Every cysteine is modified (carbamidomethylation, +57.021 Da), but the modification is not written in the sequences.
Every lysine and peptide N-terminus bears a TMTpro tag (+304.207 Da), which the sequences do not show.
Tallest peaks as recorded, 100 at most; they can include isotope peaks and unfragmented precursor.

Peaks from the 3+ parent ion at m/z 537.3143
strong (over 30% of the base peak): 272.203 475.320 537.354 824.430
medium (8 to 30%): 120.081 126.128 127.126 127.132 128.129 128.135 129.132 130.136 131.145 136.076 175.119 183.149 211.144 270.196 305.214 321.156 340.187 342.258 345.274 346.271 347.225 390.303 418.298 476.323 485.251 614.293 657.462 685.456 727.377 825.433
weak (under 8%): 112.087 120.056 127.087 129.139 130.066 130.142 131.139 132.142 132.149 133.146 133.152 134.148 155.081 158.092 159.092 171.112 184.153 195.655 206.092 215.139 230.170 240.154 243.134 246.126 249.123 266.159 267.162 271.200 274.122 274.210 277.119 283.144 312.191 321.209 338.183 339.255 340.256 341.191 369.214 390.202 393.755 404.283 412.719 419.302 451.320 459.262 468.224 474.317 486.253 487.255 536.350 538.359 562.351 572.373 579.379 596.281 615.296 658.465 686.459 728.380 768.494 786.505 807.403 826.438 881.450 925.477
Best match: IGPITPLEFYR
Certainty: very high
Alternative assignments: none in contention
Calculated monoisotopic mass: 1608.9200 Da; Error: +0.7 ppm; Share of listed intensity explained: 72%; Backbone bonds with an ion: 10 of 10; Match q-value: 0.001; Protein: Bleomycin hydrolase (BLMH, Q13867); Taxon: Homo sapiens; Neutral mass: 1608.921 Da; Order not shown by the fragments: none
Explained peaks: imm(R-NH3) at 112.087, imm(F) at 120.081, reporter at 126.128, GP-CO internal at 127.087, reporter at 127.126, reporter at 127.132, reporter at 128.129, reporter at 128.135, reporter at 129.132, reporter at 129.139, reporter at 130.136, reporter at 130.142, reporter at 131.139, reporter at 131.145, reporter at 132.142, reporter at 132.149, reporter at 133.146, reporter at 133.152, reporter at 134.148, imm(Y) at 136.076, GP internal at 155.081, y1-NH3+ at 158.092, y1+ at 175.119, PI-CO internal at 183.149, PI-CO internal isotope at 184.153, PI internal at 211.144, IT internal at 215.139, LE internal at 243.134, EF-CO internal at 249.123, EF internal at 277.119, intact tag at 305.214, PIT internal at 312.191, y2-NH3+ at 321.156, y2+ at 338.183, PLE internal at 340.187, PLE internal isotope at 341.191, GPIT internal at 369.214, LEF internal at 390.202, a1+ at 390.303, y6++ at 412.719, b1+ at 418.298, b1+ isotope at 419.302, y3-NH3+ at 468.224, b2+ at 475.320, b2+ isotope at 476.323, y3+ at 485.251, y3+ isotope at 486.253, PLEF internal at 487.255, b3+ at 572.373, y4-H2O+ at 596.281, y4+ at 614.293, y4+ isotope at 615.296, a4+ at 657.462, a4+ isotope at 658.465, b4+ at 685.456, b4+ isotope at 686.459, y5+ at 727.377, y5+ isotope at 728.380, b5-H2O+ at 768.494, b5+ at 786.505, y6-NH3+ at 807.403, y6+ at 824.430, y6+ isotope at 825.433, y6+ 2nd isotope at 826.438, y7+ at 925.477

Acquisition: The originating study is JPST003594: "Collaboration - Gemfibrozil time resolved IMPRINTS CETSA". The sample analysed here came from Homo sapiens. Sample details: strain: PC3; fraction: 17. For digestion, trypsin was used. Fragmentation was carried out by HCD, with Q Exactive as the instrument.